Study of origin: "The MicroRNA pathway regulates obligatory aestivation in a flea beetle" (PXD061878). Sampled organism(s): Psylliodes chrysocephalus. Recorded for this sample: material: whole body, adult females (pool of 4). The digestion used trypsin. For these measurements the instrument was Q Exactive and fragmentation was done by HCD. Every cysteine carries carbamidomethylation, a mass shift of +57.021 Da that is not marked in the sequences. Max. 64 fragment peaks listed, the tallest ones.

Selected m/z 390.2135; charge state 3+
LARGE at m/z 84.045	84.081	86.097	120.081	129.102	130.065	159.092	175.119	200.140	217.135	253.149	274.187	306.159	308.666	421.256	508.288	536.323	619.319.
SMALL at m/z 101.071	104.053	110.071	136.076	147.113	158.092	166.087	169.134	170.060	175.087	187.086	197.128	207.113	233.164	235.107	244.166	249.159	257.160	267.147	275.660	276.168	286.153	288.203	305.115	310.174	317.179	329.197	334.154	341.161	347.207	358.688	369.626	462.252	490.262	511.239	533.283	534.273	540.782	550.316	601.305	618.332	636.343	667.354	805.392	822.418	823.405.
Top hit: AKFWQSFVR (confidence 0.99)
Modifications: none; Chemical formula: C57H81N15O12; Precursor mass error: -0.2 ppm; Matched intensity: 55%; Bonds covered: 7 of 8; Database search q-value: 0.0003
Annotated peaks:
m/z 84.045: Q-NH3 immonium
m/z 84.081: K-NH3 immonium
m/z 101.071: Q immonium
m/z 120.081: F immonium
m/z 158.092: y1-NH3+
m/z 159.092: W immonium
m/z 175.119: y1+
m/z 200.140: b2+
m/z 207.113: int. SF-CO
m/z 235.107: int. SF
m/z 257.160: y2-NH3+
m/z 267.147: b4++
m/z 274.187: y2+
m/z 306.159: int. FW-CO
m/z 329.197: b3-H2O+
m/z 334.154: int. FW
m/z 347.207: b3+
m/z 421.256: y3+
m/z 462.252: int. KFW
m/z 508.288: y4+
m/z 533.283: b4+
m/z 540.782: y8-NH3++
m/z 618.332: y5-H2O+
m/z 619.319: y5-NH3+
m/z 636.343: y5+
m/z 805.392: y6-NH3+
m/z 822.418: y6+